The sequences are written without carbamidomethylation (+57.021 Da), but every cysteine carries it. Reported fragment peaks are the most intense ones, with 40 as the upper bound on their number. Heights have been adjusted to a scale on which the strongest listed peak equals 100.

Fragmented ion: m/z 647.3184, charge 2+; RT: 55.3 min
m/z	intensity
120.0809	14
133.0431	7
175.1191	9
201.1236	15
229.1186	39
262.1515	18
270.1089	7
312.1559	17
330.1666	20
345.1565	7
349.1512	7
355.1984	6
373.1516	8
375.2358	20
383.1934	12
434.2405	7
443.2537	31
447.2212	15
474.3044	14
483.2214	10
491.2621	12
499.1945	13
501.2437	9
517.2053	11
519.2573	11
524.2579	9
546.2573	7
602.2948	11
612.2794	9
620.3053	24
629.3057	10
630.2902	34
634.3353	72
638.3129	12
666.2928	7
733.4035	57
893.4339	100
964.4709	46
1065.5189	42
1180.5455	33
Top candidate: IDTACVCVLSR
Match confidence: very strong, 99%
Modified residues: only the fixed ones
Calculated monoisotopic mass: 1292.6217 Da
Bonds covered: 10 of 10
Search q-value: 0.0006
Peak annotations:
893.4339 y7+
634.3353 y5+
733.4035 y6+
964.4709 y8+
1065.5189 y9+
229.1186 b2+
1180.5455 y10+
375.2358 y3+
330.1666 b3+
262.1515 y2+
312.1559 b3-H2O+
201.1236 a2+
447.2212 y7++
474.3044 y4+
383.1934 b4-H2O+
638.3129 precursor-H2O++
175.1191 y1+
524.2579 y9-H2O++
133.0431 immonium C(cam)

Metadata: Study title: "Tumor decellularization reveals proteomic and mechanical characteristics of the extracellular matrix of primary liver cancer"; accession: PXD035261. The sample was obtained from Homo sapiens. Proteolytic enzyme: trypsin. Data were collected with HCD fragmentation on Orbitrap Fusion Lumos.